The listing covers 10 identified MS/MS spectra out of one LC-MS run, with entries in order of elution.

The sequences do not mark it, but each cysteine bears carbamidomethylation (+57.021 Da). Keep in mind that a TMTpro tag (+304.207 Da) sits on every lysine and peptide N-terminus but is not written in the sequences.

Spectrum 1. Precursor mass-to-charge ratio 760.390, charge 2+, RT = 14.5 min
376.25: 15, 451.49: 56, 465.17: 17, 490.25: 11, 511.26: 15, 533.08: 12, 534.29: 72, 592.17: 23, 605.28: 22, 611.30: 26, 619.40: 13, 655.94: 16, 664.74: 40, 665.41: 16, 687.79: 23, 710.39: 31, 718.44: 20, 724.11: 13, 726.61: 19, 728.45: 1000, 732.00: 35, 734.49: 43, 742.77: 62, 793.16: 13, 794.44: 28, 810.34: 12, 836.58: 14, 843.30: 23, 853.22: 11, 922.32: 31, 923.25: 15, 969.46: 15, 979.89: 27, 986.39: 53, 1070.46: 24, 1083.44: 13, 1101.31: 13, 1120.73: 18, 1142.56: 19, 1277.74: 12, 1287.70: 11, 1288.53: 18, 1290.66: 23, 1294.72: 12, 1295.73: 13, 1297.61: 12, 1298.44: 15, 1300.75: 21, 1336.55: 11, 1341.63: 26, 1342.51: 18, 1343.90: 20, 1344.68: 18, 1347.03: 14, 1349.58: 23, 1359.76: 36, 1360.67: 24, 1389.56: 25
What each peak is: {"451.49": "y1 +K", "986.39": "y5", "534.29": "b2 +ND", "794.44": "b4 +ME", "922.32": "b5 +Q", "923.25": "b5 13C"}
Match: NDMEQM[Oxidation]K (prob. 85%); else NDM[Oxidation]EQMK (prob. 5%)
The fragments leave the site open.
Calculated mass: 1518.7667 Da; Matched intensity: 11%; Protein's organism: Homo sapiens

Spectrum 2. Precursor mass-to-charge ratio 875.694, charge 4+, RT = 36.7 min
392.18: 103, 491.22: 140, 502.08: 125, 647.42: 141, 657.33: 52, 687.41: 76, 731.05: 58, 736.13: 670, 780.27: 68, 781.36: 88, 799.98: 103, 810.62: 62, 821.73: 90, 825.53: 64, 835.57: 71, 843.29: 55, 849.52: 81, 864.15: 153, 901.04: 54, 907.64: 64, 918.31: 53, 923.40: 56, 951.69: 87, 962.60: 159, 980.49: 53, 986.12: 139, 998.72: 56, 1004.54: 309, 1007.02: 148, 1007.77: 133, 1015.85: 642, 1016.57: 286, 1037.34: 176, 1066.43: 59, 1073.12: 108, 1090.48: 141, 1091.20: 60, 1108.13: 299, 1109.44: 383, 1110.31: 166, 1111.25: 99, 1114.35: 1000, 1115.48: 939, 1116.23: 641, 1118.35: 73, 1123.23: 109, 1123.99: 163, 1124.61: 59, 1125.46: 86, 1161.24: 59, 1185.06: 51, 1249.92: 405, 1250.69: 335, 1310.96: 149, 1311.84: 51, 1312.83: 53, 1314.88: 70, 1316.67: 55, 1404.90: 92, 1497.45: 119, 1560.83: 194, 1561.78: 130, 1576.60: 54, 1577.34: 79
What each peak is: {"780.27": "y6", "1560.83": "y13", "951.69": "y16++ +QGR", "1015.85": "y17++ +Q", "1073.12": "y18++ +D", "1249.92": "y21++ +PQQ", "392.18": "b1 +S", "491.22": "b2 +V", "502.08": "b7++", "736.13": "b11++", "799.98": "b12++ +Q", "864.15": "b13++ +Q", "1109.44": "b27+++", "657.33": "b4-H2O", "647.42": "a4 or b15+++", "1561.78": "y13 13C"}
Match: SVPSGNRPQQDQQGRPLSVQQQMMQQSR (prob. 90%)
Calculated mass: 3498.7493 Da; Matched intensity: 32%; Protein's organism: Homo sapiens

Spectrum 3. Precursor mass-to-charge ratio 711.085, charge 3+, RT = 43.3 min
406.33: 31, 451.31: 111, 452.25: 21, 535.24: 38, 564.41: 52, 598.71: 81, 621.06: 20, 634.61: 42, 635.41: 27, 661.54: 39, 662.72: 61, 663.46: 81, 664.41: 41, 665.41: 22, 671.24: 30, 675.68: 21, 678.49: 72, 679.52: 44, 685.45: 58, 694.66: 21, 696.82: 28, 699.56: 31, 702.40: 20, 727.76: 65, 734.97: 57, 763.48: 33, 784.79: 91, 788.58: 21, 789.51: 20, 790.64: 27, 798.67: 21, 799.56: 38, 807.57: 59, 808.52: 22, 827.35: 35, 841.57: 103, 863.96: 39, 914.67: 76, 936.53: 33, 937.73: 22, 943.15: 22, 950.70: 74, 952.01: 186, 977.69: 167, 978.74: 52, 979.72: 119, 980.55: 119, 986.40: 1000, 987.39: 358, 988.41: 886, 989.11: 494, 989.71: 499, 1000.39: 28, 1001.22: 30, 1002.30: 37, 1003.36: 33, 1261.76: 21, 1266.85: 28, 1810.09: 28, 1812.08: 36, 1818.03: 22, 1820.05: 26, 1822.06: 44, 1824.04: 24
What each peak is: {"451.31": "y1 +K", "564.41": "y2 +L", "678.49": "y3 +N", "807.57": "y4 +E", "936.53": "y5 +E", "406.33": "b1 +T", "535.24": "b2 +E", "763.48": "b4 +EV", "598.71": "b5++ +K", "784.79": "b8++ +EEN", "452.25": "y1 13C", "808.52": "y4 13C"}
Match: TEEVKEENLK (prob. 90%)
Calculated mass: 2130.2354 Da; Matched intensity: 11%; Protein's organism: Homo sapiens

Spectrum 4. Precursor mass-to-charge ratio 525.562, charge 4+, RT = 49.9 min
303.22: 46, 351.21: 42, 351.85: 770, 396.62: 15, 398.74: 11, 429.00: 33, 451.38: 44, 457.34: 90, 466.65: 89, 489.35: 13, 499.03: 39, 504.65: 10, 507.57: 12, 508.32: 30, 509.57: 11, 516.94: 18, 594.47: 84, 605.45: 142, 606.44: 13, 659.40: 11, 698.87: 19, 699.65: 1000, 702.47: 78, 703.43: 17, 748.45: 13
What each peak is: {"451.38": "y1 +K", "508.32": "y2 +G", "605.45": "y3 +P", "303.22": "y3++", "702.47": "y4 +P", "351.85": "y4++", "594.47": "b8++", "699.65": "b10++ +PL", "606.44": "y3 13C", "703.43": "y4 13C"}
Match: IGTPTRPCPLPPGK (prob. 90%)
Calculated mass: 2098.2218 Da; Matched intensity: 84%; Protein's organism: Homo sapiens

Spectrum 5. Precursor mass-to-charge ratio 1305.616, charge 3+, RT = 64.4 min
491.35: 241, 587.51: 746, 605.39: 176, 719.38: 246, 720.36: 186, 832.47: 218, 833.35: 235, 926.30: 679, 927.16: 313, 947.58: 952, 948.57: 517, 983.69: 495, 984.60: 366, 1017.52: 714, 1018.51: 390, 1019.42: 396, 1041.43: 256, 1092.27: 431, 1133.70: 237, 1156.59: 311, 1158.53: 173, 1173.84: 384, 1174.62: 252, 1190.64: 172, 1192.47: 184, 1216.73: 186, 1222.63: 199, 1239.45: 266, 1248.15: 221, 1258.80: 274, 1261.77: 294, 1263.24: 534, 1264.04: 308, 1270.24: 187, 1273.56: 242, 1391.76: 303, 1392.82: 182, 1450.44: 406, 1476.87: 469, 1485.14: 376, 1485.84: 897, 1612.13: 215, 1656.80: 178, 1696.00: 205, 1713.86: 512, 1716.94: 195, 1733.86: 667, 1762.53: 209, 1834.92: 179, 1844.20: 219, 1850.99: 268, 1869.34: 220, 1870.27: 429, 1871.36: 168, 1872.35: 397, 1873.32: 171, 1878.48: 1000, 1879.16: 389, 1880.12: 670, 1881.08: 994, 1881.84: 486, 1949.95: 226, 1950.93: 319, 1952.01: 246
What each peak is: {"1017.52": "y6", "1173.84": "y7 +R", "1850.99": "y13", "926.30": "y13++", "983.69": "y14++ +D", "1041.43": "y15++ +D", "1263.24": "y19++", "1485.14": "y23++", "491.35": "b2 +AD", "605.39": "b3 +N", "719.38": "b4 +N", "832.47": "b5 +I", "947.58": "b6 +D", "1733.86": "b13", "1834.92": "b14 +T", "1949.95": "b15 +D", "1190.64": "b19++", "1716.94": "b13-NH3", "1261.77": "b9 or b20-H2O++", "948.57": "b6 13C", "1950.93": "b15 13C"}
Match: ADNNIDANEETLETDDTTICSDRPPENEK (prob. 99%)
Calculated mass: 3913.8257 Da; Matched intensity: 35%; Protein's organism: Homo sapiens

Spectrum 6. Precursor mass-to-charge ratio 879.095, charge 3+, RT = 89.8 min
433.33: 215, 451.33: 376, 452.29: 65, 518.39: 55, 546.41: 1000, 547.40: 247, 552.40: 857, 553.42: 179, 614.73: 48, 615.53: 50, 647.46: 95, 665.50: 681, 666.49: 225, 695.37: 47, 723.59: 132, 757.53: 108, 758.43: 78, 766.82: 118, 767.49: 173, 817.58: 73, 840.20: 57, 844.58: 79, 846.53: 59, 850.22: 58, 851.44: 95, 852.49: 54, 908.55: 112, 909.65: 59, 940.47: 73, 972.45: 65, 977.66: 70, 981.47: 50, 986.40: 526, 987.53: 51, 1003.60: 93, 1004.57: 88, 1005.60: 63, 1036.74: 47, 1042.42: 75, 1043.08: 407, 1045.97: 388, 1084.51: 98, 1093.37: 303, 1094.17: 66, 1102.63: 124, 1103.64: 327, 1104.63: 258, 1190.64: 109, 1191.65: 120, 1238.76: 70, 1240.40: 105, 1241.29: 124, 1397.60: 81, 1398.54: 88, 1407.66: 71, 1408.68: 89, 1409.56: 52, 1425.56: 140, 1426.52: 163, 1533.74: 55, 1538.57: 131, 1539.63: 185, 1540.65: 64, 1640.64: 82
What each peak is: {"451.33": "y1 +K", "552.40": "y2 +T", "665.50": "y3 +L", "851.44": "y4 +W", "908.55": "y5 +G", "723.59": "y9++", "766.82": "y10++ +S", "433.33": "b1 +Q", "546.41": "b2 +I", "757.53": "b4 +PN", "844.58": "b5 +S", "1103.64": "b7 +CV", "1190.64": "b8 +S", "1407.66": "b10 +GC", "986.40": "b14++", "1042.42": "b15++ +L", "1093.37": "b16++ +T", "647.46": "y3-H2O", "518.39": "a2", "452.29": "y1 13C", "547.40": "b2 13C", "553.42": "y2 13C", "666.49": "y3 13C", "852.49": "y4 13C", "909.65": "y5 13C", "1104.63": "b7 13C"}
Match: QIPNSCVSGCCCGWLTK (prob. 99%)
Calculated mass: 2634.2672 Da; Matched intensity: 62%; Protein's organism: Homo sapiens

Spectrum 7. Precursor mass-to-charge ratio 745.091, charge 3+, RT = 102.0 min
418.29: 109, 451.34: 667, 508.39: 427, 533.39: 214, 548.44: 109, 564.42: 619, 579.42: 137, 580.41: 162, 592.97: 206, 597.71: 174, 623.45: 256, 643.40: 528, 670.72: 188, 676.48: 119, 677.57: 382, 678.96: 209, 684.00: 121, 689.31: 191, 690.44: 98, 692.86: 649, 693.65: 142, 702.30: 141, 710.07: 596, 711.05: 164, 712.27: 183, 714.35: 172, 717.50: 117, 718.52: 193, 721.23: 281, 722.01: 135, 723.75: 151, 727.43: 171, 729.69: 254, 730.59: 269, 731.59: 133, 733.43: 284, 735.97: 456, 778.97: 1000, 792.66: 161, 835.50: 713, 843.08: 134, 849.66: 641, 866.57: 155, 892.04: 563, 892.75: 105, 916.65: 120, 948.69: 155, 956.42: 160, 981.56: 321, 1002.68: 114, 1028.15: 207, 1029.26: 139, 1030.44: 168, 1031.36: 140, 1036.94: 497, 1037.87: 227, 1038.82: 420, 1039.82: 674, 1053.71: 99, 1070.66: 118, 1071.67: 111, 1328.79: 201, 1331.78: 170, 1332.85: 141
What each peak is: {"451.34": "y1 +K", "564.42": "y2 +L", "677.57": "y3 +L", "849.66": "y5 +GD", "948.69": "y6 +V", "1070.66": "b6", "592.97": "b7++ +N", "643.40": "b8++ +T", "692.86": "b9++ +V", "778.97": "b11++ +GD", "835.50": "b12++ +L", "892.04": "b13++ +L", "684.00": "b9-H2O++", "792.66": "y4 or y11-H2O++"}
Match: RGNFYQNTVGDLLK (prob. 99%)
Calculated mass: 2232.2512 Da; Matched intensity: 38%; Protein's organism: Homo sapiens

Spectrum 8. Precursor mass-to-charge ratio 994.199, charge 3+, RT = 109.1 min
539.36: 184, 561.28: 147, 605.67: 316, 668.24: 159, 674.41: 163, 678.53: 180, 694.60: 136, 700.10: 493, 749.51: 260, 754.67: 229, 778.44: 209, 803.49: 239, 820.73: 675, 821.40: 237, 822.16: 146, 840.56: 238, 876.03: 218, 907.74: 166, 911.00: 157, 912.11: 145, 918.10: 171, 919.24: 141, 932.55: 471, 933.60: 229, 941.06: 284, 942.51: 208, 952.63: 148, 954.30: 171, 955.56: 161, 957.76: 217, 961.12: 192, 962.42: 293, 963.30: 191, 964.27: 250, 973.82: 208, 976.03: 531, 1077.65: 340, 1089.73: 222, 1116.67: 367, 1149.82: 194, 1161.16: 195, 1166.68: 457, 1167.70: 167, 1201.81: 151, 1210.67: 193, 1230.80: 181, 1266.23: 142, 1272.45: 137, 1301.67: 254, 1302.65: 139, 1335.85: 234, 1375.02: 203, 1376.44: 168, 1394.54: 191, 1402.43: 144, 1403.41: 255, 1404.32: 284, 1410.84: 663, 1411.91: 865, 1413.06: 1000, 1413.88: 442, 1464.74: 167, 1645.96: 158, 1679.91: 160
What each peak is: {"678.53": "y3 +AKR", "749.51": "y4 +A", "820.73": "y5 +A", "933.60": "y6 +L", "1077.65": "y8 +GS", "539.36": "y8++", "1335.85": "y10 +EE", "1464.74": "y11 +E", "1679.91": "y13 +SQ", "840.56": "y13++", "876.03": "y14++ +A", "1089.73": "y18++", "1210.67": "y20++ +LE", "561.28": "b2 +QQ", "674.41": "b3 +L", "803.49": "b4 +E", "932.55": "b5 +E", "1230.80": "b8 +ALN", "1301.67": "b9 +A", "1645.96": "b12 +SQE", "952.63": "b14++ +EE", "1201.81": "y20-H2O++", "1116.67": "b7 or b18++", "1302.65": "b9 13C"}
Match: QQLEEALNASQEEEGSLAAAKR (prob. 99%)
Calculated mass: 2979.5758 Da; Matched intensity: 34%; Protein's organism: Homo sapiens

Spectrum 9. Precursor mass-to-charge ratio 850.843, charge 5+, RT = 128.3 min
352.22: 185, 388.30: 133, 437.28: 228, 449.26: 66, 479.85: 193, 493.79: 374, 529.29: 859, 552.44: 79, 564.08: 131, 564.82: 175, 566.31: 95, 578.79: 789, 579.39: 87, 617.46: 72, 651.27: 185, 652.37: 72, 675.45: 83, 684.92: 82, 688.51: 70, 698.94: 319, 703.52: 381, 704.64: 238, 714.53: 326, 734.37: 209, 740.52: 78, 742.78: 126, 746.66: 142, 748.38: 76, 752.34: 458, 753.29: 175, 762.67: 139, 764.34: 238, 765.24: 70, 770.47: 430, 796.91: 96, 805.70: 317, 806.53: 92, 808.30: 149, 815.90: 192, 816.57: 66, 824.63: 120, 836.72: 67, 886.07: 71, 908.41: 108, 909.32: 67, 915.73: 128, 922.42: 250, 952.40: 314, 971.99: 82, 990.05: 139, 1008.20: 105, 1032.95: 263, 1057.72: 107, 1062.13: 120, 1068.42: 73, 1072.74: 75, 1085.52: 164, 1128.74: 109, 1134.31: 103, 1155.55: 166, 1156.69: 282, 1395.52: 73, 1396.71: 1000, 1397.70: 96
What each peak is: {"449.26": "y3 +NCR", "564.08": "y4 +D", "651.27": "y5 +S", "752.34": "y6 +T", "908.41": "y8 +GV", "1068.42": "y9 +C", "1155.55": "y10 +S", "915.73": "y13++ +KLE", "971.99": "y14++ +L", "1128.74": "y17++ +LEA", "1032.95": "b19+++", "1134.31": "b22+++ +SCG", "734.37": "y6-H2O", "805.70": "b9++ or b4", "652.37": "y5 13C", "753.29": "y6 13C", "909.32": "y8 13C"}
Match: VLCQGLKDSPCQLEALKLESCGVTSDNCR (prob. 99%)
Calculated mass: 4249.1785 Da; Matched intensity: 22%; Protein's organism: Homo sapiens

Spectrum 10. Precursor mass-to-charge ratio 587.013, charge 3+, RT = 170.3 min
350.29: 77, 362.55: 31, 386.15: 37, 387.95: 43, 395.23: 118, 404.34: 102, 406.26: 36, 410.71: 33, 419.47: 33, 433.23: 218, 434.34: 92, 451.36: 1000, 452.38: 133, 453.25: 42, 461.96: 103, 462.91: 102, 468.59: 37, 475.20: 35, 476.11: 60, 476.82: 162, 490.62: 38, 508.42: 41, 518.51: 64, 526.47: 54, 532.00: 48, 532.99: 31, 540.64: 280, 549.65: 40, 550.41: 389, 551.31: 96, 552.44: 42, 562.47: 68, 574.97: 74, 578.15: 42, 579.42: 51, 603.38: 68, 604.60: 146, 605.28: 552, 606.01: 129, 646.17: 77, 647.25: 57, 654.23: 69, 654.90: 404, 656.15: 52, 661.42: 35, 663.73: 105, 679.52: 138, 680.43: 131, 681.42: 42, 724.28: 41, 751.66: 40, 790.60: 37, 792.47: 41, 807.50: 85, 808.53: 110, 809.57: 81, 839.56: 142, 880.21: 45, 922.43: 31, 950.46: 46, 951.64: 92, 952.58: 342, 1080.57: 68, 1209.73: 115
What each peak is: {"451.36": "y1 +K", "550.41": "y2 +V", "679.52": "y3 +E", "404.34": "b1 +V", "1080.57": "b6", "1209.73": "b7 +E", "605.28": "b7++", "654.90": "b8++ +V", "661.42": "y3-H2O", "540.64": "y6++ or b6++", "452.38": "y1 13C", "551.31": "y2 13C"}
Match: VYIERDEVK (prob. 98%)
Calculated mass: 1758.0173 Da; Matched intensity: 46%; Protein's organism: Homo sapiens

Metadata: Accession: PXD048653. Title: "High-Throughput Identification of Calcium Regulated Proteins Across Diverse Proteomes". Organism(s): Homo sapiens. The sample: strain: HEK293T; material: cell lysate, soluble fraction after heating; treatment: thermal gradient 42-62 °C (PISA); fraction: 2. The enzyme used for digestion was trypsin. Instrument: Orbitrap Eclipse, CID. The fragment scans are low resolution (about ±0.5 m/z).